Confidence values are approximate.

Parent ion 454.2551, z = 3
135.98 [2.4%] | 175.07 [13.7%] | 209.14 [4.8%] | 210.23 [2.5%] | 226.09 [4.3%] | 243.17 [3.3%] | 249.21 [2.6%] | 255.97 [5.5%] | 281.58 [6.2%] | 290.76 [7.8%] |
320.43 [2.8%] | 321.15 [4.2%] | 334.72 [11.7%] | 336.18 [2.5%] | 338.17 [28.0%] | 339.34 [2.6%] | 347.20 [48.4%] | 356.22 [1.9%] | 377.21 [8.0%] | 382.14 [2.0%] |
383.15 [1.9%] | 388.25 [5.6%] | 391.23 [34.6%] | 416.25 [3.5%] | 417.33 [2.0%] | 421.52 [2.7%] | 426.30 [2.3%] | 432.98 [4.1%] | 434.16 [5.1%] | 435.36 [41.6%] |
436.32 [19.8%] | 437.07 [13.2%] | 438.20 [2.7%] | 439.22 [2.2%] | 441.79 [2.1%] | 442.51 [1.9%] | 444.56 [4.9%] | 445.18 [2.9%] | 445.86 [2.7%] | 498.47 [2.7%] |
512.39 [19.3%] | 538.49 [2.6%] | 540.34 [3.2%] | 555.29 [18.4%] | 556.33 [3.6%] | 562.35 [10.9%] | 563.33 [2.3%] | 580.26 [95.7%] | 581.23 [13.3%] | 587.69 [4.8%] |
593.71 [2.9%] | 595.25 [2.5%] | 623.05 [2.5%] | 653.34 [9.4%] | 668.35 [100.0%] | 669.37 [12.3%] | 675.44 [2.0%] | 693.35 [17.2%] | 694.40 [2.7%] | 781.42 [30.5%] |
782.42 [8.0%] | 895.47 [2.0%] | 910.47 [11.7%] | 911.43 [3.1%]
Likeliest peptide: KPEEALIEIYR, probability 99%
Theoretical neutral mass: 1359.7398 Da | Share of listed intensity explained: 71% | Bond coverage: 7 of 10 | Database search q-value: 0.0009 | Measured neutral mass: 1359.743 Da | Order not shown by the fragments: K1-P2, E3-A5
Identified fragments: Y immonium = 135.98, y1 = 175.07, b2-NH3 = 209.14, b2 = 226.09, y2-NH3 = 321.15, b6++ = 334.72, y2 = 338.17, y5++ = 347.20, b7++ = 391.23, b9++ = 512.39, b5 = 555.29, b5 isotope = 556.33, y4-H2O = 562.35, y4 = 580.26, y4 isotope = 581.23, b6 = 668.35, b6 isotope = 669.37, y5 = 693.35, y5 isotope = 694.40, b7 = 781.42, b7 isotope = 782.42, b8 = 910.47, b8 isotope = 911.43

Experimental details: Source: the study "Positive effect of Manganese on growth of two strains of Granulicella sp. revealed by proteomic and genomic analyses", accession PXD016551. The sample under study is from Granulicella sp. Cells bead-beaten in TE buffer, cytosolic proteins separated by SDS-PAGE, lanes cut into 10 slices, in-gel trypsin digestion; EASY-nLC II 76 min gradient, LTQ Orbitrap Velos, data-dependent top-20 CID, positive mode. The sample: strain: WH15; genome: CP042596; material: cells (cytosolic protein extract); time: day 4 of growth; medium: PSYL5 medium. The digestion used trypsin. Instrument = LTQ Orbitrap Velos; fragmentation = CID. Expect fragment mass errors of up to 0.5 m/z.